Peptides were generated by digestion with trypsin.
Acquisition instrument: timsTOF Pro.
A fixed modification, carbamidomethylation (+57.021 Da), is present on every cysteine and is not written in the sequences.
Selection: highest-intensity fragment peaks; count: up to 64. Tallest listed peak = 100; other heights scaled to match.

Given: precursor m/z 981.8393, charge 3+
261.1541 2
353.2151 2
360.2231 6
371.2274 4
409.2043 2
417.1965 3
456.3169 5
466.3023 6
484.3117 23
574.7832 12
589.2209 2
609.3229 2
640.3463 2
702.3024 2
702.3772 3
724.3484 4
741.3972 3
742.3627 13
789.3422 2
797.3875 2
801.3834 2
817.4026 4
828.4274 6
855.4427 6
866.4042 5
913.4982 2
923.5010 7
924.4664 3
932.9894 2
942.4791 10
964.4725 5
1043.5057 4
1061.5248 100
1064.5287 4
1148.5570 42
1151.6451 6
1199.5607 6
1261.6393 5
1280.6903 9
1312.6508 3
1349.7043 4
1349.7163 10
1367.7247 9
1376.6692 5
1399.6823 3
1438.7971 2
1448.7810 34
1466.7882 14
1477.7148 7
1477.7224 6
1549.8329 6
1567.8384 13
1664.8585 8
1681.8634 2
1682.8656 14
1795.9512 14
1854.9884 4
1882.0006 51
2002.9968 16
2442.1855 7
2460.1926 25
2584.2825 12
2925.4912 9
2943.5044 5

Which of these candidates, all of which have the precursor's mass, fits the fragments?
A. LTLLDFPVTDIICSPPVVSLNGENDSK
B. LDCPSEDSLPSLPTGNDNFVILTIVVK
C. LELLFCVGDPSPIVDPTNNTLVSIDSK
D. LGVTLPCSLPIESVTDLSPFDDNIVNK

D fits best. Matched fragment ions of the b and y series: 1 for A, 0 for B, 0 for C and 26 for D.

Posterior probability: 99%
Fragment assignments: 261.1541: y2, 353.2151: b4-H2O, 360.2231: y3, 371.2274: b4, 409.2043: y7 2+, 417.1965: int(ESVT), 456.3169: a5, 466.3023: b5-H2O, 484.3117: b5, 574.7832: y10 2+, 589.2209: int(PFDDN), 702.3772: y6, 741.3972: b7, 817.4026: y7, 828.4274: b8, 923.5010: b9-H2O, 964.4725: y8, 1043.5057: y9-H2O, 1061.5248: y9, 1148.5570: y10, 1151.6451: b11, 1261.6393: y11, 1280.6903: b12, 1349.7163: b13-H2O, 1367.7247: b13, 1376.6692: y12, 1438.7971: a14, 1448.7810: b14-H2O, 1466.7882: b14, 1477.7148: y13, 1549.8329: b15-H2O, 1567.8384: b15, 1664.8585: b16-H2O, 1682.8656: b16, 1795.9512: b17, 2002.9968: y18, 2442.1855: y22-H2O, 2460.1926: y22, 2584.2825: b24, 2943.5044: precursor